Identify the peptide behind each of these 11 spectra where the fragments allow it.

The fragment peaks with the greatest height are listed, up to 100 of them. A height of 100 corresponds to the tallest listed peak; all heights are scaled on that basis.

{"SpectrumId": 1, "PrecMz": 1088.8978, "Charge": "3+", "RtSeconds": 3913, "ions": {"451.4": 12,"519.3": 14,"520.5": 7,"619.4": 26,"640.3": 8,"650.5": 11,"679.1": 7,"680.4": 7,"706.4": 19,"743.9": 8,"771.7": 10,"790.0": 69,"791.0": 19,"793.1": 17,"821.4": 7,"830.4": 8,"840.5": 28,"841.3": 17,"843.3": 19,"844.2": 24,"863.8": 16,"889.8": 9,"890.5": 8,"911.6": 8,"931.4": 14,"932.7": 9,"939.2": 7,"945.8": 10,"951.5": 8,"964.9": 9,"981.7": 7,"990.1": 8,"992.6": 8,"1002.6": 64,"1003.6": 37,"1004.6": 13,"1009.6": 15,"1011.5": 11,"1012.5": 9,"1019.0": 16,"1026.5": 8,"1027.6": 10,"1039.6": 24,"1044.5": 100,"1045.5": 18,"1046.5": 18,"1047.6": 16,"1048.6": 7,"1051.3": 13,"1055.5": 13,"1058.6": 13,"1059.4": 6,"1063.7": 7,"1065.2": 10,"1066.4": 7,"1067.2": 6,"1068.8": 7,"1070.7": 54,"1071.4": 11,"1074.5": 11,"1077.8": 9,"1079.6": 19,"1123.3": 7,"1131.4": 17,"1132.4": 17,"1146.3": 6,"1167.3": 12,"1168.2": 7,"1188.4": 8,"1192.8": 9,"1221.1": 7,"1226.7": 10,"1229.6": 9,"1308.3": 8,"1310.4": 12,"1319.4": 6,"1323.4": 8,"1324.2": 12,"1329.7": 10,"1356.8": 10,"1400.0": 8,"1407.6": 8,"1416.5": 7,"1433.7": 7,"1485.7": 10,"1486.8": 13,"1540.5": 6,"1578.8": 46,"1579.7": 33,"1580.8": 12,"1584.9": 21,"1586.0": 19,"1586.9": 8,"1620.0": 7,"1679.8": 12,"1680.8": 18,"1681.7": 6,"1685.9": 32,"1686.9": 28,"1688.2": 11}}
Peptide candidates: {"[+304.2071]-TLPLTTAPEAGEVTPSDSGGQEDSPAK[+304.2071] with an M+1 precursor": "99%"}
Formula: C127[13C]14H229N31[15N]4O52 | Intensity explained: 41% | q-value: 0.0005 | Organism: Homo sapiens
Assignments: 451.4 -> y1, 519.3 -> b2, 619.4 -> y3, 640.3 -> y10++, 706.4 -> y4, 790.0 -> y13++, 793.1 -> b13++, 821.4 -> y5, 830.4 -> b5, 840.5 -> y14++, 889.8 -> y15++, 931.4 -> b6, 1002.6 -> b7, 1003.6 -> b7 13C, 1009.6 -> y18-H2O++, 1027.6 -> b18-H2O++, 1065.2 -> b19++, 1131.4 -> y20++, 1167.3 -> y21++, 1323.4 -> b24++, 1356.8 -> b11, 1485.7 -> b12, 1578.8 -> y13, 1579.7 -> y13 13C, 1584.9 -> b13, 1586.0 -> b13 13C, 1679.8 -> y14, 1685.9 -> b14, 1686.9 -> b14 13C

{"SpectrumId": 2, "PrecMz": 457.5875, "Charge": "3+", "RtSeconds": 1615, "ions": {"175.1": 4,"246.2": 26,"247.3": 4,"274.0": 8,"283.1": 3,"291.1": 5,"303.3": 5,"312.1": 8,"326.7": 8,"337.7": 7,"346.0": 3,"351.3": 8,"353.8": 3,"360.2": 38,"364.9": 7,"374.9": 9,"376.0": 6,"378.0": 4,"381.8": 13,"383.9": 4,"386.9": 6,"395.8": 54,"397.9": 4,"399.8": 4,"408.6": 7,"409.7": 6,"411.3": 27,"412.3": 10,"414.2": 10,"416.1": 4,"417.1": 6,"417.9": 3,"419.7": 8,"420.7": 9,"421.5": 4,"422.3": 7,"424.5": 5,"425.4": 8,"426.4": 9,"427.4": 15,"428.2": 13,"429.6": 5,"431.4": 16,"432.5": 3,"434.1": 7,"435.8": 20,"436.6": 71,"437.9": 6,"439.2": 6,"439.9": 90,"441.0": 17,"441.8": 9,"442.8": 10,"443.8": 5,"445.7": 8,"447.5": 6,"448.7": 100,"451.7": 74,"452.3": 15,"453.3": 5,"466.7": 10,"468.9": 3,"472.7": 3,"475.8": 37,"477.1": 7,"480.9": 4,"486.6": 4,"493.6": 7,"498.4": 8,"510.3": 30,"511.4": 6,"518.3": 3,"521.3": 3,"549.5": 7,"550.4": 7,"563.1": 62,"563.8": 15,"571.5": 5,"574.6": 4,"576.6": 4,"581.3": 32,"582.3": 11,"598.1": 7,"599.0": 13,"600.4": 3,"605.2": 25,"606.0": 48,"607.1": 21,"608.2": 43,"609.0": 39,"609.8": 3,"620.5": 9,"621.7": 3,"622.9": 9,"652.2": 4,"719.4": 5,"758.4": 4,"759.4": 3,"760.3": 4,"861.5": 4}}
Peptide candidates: {"[+304.2071]-N[+0.9840]GQNAAVVHR": "98%"}
Formula: C51[13C]7H96N18[15N]2O18 | Mass error: +1.4 ppm | Intensity explained: 23% | Organism: Homo sapiens
Assignments: 175.1 -> y1, 312.1 -> y2, 395.8 -> b5++, 411.3 -> y3, 412.3 -> y3 13C, 431.4 -> b6++, 451.7 -> p-H2O+++, 510.3 -> y4, 511.4 -> y4 13C, 581.3 -> y5, 582.3 -> y5 13C, 599.0 -> b9++, 605.2 -> b3, 719.4 -> b4, 861.5 -> b6

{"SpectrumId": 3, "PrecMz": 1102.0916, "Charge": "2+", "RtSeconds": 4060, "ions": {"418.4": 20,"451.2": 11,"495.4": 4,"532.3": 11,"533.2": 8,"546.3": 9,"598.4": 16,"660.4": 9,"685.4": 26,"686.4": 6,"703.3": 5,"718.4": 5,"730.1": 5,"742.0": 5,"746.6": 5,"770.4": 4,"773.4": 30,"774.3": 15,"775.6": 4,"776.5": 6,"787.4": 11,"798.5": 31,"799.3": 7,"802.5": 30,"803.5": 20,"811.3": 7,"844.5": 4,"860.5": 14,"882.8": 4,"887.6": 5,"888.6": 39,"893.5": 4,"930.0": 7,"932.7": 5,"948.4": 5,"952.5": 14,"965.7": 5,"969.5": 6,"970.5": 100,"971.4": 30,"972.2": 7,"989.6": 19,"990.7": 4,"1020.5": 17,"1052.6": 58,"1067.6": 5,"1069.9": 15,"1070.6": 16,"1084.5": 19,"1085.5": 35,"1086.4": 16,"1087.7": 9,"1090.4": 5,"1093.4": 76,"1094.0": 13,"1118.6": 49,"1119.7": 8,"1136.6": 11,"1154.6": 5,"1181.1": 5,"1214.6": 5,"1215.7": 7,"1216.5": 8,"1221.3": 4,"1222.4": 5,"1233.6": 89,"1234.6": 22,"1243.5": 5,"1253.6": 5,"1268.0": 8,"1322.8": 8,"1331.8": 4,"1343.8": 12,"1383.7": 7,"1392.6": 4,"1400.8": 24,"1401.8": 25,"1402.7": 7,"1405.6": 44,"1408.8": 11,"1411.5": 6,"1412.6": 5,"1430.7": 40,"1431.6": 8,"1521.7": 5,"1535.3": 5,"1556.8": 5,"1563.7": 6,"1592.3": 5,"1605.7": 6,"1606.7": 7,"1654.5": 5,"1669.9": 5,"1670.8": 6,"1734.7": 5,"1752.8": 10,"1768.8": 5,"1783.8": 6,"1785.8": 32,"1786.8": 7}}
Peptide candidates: {"[+304.2071]-INQLSEEN[+0.9840]GDLSFK[+304.2071]": "99%"}
Formula: C84[13C]14H157N19[15N]4O33 | Mass error: +1.0 ppm | Intensity explained: 61% | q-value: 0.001 | Organism: Homo sapiens
Assignments: 418.4 -> b1, 451.2 -> y1, 532.3 -> b2, 598.4 -> y2, 660.4 -> b3, 685.4 -> y3, 686.4 -> y3 13C, 773.4 -> b4, 774.3 -> b4 13C, 798.5 -> y4, 799.3 -> y4 13C, 860.5 -> b5, 893.5 -> y13++, 952.5 -> y6-H2O, 970.5 -> y6, 971.4 -> y6 13C, 989.6 -> b6, 990.7 -> b6 13C, 1067.6 -> y7-H2O, 1085.5 -> y7, 1086.4 -> y7 13C, 1093.4 -> p-H2O++, 1094.0 -> p-NH3++, 1118.6 -> b7, 1119.7 -> b7 13C, 1214.6 -> y8, 1215.7 -> b8-H2O, 1216.5 -> b8-NH3, 1233.6 -> b8, 1234.6 -> b8 13C, 1343.8 -> y9, 1405.6 -> b10, 1430.7 -> y10, 1431.6 -> y10 13C, 1605.7 -> b12, 1606.7 -> b12 13C, 1752.8 -> b13, 1768.8 -> y13-NH3, 1785.8 -> y13, 1786.8 -> y13 13C

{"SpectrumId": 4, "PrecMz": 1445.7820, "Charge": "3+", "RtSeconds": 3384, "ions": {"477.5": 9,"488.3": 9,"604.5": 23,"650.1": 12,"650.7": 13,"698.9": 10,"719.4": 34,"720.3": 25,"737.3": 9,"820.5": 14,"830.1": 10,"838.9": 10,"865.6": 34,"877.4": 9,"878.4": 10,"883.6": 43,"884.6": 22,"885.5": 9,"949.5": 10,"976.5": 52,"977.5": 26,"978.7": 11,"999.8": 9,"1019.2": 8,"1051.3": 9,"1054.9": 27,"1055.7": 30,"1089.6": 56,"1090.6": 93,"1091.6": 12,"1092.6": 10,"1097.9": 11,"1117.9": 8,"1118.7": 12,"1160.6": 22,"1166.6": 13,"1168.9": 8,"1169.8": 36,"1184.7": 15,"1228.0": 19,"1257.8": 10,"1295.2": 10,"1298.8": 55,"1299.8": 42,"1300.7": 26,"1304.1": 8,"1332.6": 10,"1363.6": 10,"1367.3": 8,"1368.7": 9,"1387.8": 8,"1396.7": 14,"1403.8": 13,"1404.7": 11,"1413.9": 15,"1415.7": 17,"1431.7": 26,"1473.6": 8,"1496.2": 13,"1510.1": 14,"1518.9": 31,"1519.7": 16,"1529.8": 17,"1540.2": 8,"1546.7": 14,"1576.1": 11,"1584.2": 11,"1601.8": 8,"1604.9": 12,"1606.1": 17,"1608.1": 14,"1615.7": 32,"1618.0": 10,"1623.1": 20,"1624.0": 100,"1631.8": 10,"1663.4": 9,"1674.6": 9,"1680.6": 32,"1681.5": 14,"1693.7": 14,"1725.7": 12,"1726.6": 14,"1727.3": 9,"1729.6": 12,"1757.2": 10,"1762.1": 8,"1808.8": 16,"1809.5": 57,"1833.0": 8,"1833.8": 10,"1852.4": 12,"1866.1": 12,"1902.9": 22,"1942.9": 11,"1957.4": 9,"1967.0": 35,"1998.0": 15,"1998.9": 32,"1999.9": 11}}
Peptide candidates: {"[+304.2071]-VTVDTGVIPASEEK[+304.2071]AETPTAAEDDNEGDK[+304.2071]K[+304.2071] with an M+2 precursor": "65%", "[+304.2071]-VTVDTGVIPASEEK[+304.2071]AETPTAAEDDN[+0.9840]EGDK[+304.2071]K[+304.2071] with an M+1 precursor": "35%"}
The extra dalton could be deamidation or an isotope peak.
Organism: Homo sapiens
Assignments under the best match: 604.5 -> b3, 650.1 -> y6++, 719.4 -> b4, 820.5 -> b5, 865.6 -> y2-H2O, 877.4 -> b6, 883.6 -> y2, 884.6 -> y2 13C, 976.5 -> b7, 977.5 -> b7 13C, 999.8 -> y13++, 1055.7 -> y4, 1089.6 -> b8, 1117.9 -> b16++, 1168.9 -> b17++, 1184.7 -> y5, 1257.8 -> b10, 1298.8 -> y6, 1299.8 -> y6 13C, 1396.7 -> y7-NH3, 1413.9 -> y7, 1623.1 -> y22++, 1725.7 -> b28++, 1998.0 -> y13

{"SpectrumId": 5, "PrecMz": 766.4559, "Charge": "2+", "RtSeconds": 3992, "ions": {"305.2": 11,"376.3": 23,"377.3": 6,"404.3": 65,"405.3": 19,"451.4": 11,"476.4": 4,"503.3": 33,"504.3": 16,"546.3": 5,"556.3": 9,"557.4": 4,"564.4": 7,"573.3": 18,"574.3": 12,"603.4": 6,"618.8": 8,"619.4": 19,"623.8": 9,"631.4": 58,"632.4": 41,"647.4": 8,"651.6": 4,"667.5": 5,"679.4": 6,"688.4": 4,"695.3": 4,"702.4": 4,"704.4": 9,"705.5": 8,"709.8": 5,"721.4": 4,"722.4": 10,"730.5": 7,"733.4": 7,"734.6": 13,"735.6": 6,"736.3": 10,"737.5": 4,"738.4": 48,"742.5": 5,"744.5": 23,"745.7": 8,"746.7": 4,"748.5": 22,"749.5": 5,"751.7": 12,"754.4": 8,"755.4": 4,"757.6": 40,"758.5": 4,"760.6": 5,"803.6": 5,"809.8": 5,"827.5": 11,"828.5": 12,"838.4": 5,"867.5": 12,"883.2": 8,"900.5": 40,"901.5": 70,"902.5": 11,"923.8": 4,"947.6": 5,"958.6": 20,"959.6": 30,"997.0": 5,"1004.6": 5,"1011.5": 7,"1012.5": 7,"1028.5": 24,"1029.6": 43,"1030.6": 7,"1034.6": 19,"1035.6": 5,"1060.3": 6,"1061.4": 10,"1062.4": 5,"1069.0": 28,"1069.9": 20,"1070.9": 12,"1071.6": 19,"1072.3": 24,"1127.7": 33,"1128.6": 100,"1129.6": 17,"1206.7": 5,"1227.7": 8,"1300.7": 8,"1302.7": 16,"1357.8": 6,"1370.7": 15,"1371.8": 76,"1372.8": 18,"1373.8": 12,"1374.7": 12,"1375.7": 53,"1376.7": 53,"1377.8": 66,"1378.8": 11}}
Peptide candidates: {"[+304.2071]-VVQPVMPTSLR with an M+1 precursor": "95%", "[+304.2071]-VVQ[+0.9840]PVMPTSLR": "5%"}
The extra dalton could be deamidation or an isotope peak.
Formula: C62[13C]7H120N16[15N]2O18S | Intensity explained: 23% | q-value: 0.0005 | Organism: Homo sapiens
Assignments under the best match: 376.3 -> a1, 404.3 -> b1, 405.3 -> b1 13C, 476.4 -> y4, 503.3 -> b2, 556.3 -> y5-NH3, 557.4 -> y5-NH3 13C, 564.4 -> y10++, 573.3 -> y5, 603.4 -> a3, 631.4 -> b3, 704.4 -> y6, 827.5 -> b5, 900.5 -> y8, 958.6 -> b6, 1011.5 -> y9-NH3, 1028.5 -> y9, 1127.7 -> y10

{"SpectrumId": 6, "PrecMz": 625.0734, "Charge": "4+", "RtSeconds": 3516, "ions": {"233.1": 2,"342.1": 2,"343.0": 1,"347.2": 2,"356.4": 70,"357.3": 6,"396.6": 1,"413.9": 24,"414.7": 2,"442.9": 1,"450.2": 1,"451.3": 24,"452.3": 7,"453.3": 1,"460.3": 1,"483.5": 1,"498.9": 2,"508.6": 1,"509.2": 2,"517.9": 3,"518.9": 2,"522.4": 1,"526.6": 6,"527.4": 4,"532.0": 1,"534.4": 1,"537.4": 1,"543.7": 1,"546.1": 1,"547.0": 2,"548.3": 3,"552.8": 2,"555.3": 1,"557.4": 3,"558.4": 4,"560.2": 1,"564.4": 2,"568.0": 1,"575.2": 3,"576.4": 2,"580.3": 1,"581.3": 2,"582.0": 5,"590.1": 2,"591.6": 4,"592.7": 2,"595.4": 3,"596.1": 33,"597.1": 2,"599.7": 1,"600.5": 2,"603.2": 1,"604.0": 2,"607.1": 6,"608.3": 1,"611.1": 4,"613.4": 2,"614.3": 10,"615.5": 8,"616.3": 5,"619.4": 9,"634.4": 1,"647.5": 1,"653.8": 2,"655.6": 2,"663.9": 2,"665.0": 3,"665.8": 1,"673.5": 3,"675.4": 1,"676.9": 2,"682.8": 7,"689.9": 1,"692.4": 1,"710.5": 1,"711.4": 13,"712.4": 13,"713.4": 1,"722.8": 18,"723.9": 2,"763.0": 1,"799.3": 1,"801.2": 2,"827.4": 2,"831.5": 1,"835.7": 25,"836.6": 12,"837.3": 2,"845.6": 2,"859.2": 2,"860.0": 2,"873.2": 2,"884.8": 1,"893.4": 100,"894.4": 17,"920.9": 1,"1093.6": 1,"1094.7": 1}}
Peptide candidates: {"[+304.2071]-HM[+15.9949]FHVAWVDPEDPYK[+304.2071] with an M+2 precursor": "80%", "[+304.2071]-HMFH[+15.9949]VAWVDPEDPYK[+304.2071] with an M+2 precursor": "5%", "[+304.2071]-H[+15.9949]MFHVAWVDPEDPYK[+304.2071] with an M+2 precursor": "5%"}
The site of the modification is ambiguous.
Organism: Homo sapiens
Assignments under the best match: 356.4 -> y3++, 413.9 -> y4++, 451.3 -> y1, 452.3 -> y1 13C, 596.1 -> b12+++, 614.3 -> y2, 665.0 -> b8++, 711.4 -> y3, 722.8 -> b9++, 835.7 -> b11++, 893.4 -> b12++

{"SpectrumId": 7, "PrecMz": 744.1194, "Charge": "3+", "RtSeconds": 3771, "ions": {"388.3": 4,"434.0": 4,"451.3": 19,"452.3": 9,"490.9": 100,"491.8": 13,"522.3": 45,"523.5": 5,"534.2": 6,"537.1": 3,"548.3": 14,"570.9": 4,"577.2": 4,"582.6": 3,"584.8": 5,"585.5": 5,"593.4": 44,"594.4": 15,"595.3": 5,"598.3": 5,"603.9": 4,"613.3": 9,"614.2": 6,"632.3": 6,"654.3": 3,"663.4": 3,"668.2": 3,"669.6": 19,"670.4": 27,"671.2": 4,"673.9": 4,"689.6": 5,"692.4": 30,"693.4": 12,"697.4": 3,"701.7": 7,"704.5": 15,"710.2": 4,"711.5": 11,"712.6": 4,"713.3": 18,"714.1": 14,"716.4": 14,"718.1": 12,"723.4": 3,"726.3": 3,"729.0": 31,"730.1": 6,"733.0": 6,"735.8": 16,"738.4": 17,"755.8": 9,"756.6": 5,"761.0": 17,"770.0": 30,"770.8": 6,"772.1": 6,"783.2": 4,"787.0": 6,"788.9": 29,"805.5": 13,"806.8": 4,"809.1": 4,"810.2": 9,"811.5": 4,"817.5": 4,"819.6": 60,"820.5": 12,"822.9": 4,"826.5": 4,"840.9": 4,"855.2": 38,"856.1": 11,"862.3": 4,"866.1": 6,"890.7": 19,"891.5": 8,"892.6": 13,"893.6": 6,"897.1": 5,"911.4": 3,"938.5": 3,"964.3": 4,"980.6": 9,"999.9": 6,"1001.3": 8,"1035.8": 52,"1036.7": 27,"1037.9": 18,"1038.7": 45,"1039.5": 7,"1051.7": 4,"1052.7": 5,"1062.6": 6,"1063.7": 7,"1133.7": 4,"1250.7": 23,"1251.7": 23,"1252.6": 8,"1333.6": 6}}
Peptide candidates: {"[+304.2071]-K[+304.2071]QN[+0.9840]GMGLSIVAAK[+304.2071]": "95%"}
Formula: C80[13C]21H175N19[15N]6O27S | Mass error: +1.2 ppm | Intensity explained: 48% | Organism: Homo sapiens
Assignments: 451.3 -> y1, 490.9 -> b3++, 522.3 -> y2, 523.5 -> y2 13C, 593.4 -> y3, 594.4 -> y3 13C, 613.3 -> b6++, 670.4 -> b7++, 692.4 -> y4, 693.4 -> y4 13C, 704.5 -> b8-H2O++, 713.3 -> b8++, 761.0 -> b9-H2O++, 770.0 -> b9++, 805.5 -> y5, 819.6 -> b10++, 855.2 -> b11++, 890.7 -> b12++, 892.6 -> y6, 893.6 -> y6 13C, 980.6 -> b3, 1062.6 -> y8, 1250.7 -> y10, 1251.7 -> y10 13C

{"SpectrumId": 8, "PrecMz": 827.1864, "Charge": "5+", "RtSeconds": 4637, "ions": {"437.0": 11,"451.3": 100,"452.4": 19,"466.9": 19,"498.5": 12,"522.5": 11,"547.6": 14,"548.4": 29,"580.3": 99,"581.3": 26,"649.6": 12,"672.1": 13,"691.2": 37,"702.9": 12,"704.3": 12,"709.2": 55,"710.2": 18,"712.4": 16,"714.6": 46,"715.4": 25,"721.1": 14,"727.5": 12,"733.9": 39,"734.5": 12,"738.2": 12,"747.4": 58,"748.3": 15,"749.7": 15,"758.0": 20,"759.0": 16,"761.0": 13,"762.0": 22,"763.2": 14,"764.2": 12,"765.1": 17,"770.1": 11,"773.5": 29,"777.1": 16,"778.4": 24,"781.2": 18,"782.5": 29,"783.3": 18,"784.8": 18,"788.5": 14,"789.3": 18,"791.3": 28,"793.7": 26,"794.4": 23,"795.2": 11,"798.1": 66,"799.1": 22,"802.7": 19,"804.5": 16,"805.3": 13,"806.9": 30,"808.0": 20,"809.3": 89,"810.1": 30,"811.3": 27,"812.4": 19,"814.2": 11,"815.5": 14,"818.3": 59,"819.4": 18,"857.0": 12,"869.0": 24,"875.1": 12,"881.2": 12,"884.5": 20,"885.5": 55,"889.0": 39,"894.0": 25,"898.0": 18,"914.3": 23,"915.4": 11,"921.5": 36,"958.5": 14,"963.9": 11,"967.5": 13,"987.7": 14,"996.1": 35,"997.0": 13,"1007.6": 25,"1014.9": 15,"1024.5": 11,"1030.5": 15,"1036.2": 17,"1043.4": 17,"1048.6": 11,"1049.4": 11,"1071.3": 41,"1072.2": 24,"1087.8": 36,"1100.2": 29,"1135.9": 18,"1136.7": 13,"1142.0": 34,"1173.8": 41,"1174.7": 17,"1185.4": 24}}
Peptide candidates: {"[+304.2071]-QGVDDIEK[+304.2071]FEDEGAGFEESSETGDY[+79.9663]EEK[+304.2071]": "45%", "[+304.2071]-QGVDDIEK[+304.2071]FEDEGAGFEESS[+79.9663]ETGDYEEK[+304.2071]": "20%", "[+304.2071]-QGVDDIEK[+304.2071]FEDEGAGFEES[+79.9663]SETGDYEEK[+304.2071]": "15%", "[+304.2071]-QGVDDIEK[+304.2071]FEDEGAGFEESSET[+79.9663]GDYEEK[+304.2071]": "15%"}
The site of the modification is ambiguous.
Organism: Homo sapiens
Assignments under the best match: 451.3 -> y1, 452.4 -> y1 13C, 580.3 -> y2, 581.3 -> y2 13C, 704.3 -> b4, 709.2 -> y3, 710.2 -> y3 13C, 747.4 -> b8++, 885.5 -> b10++, 996.1 -> y14++, 1036.2 -> b13++, 1071.3 -> b14++, 1100.2 -> b15++, 1173.8 -> b16++

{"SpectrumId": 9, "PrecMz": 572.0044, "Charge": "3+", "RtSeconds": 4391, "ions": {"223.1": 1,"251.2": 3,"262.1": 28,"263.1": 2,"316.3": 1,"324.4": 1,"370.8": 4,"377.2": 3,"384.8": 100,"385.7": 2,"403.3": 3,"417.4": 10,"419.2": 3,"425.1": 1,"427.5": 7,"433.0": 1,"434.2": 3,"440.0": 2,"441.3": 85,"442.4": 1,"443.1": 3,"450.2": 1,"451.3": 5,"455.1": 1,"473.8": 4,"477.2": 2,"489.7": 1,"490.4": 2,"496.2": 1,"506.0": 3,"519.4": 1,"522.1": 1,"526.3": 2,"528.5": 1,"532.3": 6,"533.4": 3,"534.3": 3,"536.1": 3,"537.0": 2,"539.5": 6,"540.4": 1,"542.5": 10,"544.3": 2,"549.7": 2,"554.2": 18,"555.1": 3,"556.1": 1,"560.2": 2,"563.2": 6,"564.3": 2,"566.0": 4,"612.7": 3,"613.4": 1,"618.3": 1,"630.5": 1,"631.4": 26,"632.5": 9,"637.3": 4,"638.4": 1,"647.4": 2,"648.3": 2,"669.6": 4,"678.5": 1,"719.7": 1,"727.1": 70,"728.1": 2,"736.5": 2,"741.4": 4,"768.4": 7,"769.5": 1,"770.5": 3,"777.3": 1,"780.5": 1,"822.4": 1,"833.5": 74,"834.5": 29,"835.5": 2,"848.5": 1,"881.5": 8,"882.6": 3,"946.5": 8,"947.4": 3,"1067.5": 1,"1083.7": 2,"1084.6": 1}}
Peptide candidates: {"[+304.2071]-NIVHLPVFLN[+0.9840]SR": "99%"}
Formula: C73[13C]7H129N19[15N]2O20 | Mass error: +0.9 ppm | Intensity explained: 79% | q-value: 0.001 | Organism: Homo sapiens
Assignments: 262.1 -> y2, 377.2 -> y3, 384.8 -> b4++, 417.4 -> y7++, 419.2 -> b1, 441.3 -> b5++, 473.8 -> y8++, 532.3 -> b2, 539.5 -> b7++, 542.5 -> y9++, 631.4 -> b3, 632.5 -> b3 13C, 637.3 -> y5, 638.4 -> y5 13C, 669.6 -> b9++, 727.1 -> b10++, 768.4 -> b4, 769.5 -> b4 13C, 770.5 -> b11++, 833.5 -> y7, 834.5 -> y7 13C, 881.5 -> b5, 882.6 -> b5 13C, 946.5 -> y8, 947.4 -> y8 13C, 1083.7 -> y9, 1084.6 -> y9 13C

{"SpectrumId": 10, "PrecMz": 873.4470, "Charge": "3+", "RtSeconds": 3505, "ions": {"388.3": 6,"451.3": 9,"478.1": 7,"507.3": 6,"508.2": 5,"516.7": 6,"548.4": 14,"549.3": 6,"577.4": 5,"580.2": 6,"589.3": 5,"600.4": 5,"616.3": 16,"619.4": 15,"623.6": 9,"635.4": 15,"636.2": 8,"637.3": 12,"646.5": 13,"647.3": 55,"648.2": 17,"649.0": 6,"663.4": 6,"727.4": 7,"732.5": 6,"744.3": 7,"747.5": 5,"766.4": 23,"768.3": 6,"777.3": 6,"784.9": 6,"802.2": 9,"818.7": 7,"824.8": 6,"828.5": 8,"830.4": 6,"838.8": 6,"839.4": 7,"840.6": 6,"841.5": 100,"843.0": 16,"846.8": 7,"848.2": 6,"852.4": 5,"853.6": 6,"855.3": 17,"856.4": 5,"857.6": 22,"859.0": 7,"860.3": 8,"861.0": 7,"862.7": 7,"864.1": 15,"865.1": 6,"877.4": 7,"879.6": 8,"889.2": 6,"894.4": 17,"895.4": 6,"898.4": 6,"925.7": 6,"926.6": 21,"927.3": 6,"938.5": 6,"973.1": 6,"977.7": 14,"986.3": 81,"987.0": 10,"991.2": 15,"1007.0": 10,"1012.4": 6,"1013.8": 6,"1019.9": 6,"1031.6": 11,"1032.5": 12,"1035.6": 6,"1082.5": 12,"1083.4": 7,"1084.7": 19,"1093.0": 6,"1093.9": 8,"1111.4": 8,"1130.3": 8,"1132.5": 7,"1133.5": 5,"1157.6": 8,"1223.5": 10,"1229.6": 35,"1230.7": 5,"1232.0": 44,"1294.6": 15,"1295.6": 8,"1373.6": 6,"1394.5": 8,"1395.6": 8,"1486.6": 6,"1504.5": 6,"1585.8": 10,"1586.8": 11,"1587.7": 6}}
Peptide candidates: {"[+304.2071]-ENVPPGPEVC[+45.9877]ITHQEGEK[+304.2071] with an M+1 precursor": "98%"}
Formula: C100[13C]14H183N25[15N]4O36S2 | Intensity explained: 43% | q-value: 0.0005 | Organism: Homo sapiens
Assignments: 451.3 -> y1, 548.4 -> b2, 549.3 -> b2 13C, 619.4 -> a3 or y3-H2O, 623.6 -> y8++, 637.3 -> y3, 647.3 -> b3, 648.2 -> b3 13C, 744.3 -> b4, 747.5 -> y10++, 766.4 -> y4, 841.5 -> b5, 877.4 -> y5-NH3, 894.4 -> y5, 895.4 -> y5 13C, 898.4 -> b6, 926.6 -> b14++, 986.3 -> y15++, 991.2 -> b15++, 1031.6 -> y6, 1035.6 -> y16++, 1132.5 -> y7, 1133.5 -> y7 13C, 1223.5 -> b9, 1394.5 -> y9, 1395.6 -> y9 13C, 1586.8 -> b12, 1587.7 -> b12 13C

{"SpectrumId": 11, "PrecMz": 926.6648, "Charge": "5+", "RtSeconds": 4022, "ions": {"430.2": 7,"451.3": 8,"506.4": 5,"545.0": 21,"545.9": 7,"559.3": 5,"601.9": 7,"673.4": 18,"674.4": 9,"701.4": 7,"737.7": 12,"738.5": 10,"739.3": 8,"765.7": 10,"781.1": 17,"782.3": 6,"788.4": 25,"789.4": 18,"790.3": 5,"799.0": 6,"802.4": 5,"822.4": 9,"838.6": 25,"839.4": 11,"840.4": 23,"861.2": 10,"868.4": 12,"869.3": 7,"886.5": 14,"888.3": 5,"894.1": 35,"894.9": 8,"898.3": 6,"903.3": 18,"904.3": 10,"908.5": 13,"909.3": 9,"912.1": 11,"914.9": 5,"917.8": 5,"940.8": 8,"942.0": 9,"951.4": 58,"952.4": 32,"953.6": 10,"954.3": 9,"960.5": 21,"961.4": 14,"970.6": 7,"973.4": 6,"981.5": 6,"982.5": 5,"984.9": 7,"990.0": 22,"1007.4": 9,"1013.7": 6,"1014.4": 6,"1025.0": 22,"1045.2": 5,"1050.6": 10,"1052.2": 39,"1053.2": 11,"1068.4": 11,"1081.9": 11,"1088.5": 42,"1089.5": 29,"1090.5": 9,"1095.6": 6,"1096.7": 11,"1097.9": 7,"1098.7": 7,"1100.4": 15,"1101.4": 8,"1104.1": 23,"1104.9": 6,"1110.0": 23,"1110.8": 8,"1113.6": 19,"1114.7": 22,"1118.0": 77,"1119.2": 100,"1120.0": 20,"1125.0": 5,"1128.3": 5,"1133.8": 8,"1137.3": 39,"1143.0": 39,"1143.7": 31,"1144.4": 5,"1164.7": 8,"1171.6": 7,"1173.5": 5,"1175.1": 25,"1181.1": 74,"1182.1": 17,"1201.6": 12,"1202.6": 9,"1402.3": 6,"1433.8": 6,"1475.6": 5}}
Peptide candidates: {"[+304.2071]-FGTEELFK[+304.2071]DEN[+0.9840]EGENK[+304.2071]EEDSSVIHYDNEAIAR with an M+1 precursor": "55%", "[+304.2071]-FGTEELFK[+304.2071]DENEGENK[+304.2071]EEDSSVIHYDNEAIAR with an M+2 precursor": "30%", "other": "15%"}
The extra dalton could be deamidation or an isotope peak.
Organism: Homo sapiens
Assignments under the best match: 430.2 -> y4, 545.0 -> y9++, 559.3 -> y5, 673.4 -> y6, 674.4 -> y6 13C, 781.1 -> b8++, 788.4 -> y7, 838.6 -> b9++, 840.4 -> a5, 868.4 -> b5, 869.3 -> b5 13C, 951.4 -> y8, 952.4 -> y8 13C, 960.5 -> b11++, 981.5 -> b6, 982.5 -> b6 13C, 1025.0 -> b12++, 1052.2 -> b19+++, 1088.5 -> y9, 1089.5 -> y9 13C, 1118.0 -> b14++, 1143.7 -> b22+++, 1175.1 -> b15++ or b23-H2O+++, 1181.1 -> b23+++, 1201.6 -> y10, 1202.6 -> y10 13C

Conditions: The specimen is from Homo sapiens. Recorded for this sample: strain: neuroblastoma cell line expressing inducible ALK-BirA*; material: cells; extract: streptavidin pull-down of biotinylated proteins. Peptides were produced with trypsin as the protease. How were the spectra acquired? On Orbitrap Fusion Lumos, using CID. Fragment m/z values are accurate only to about 0.5.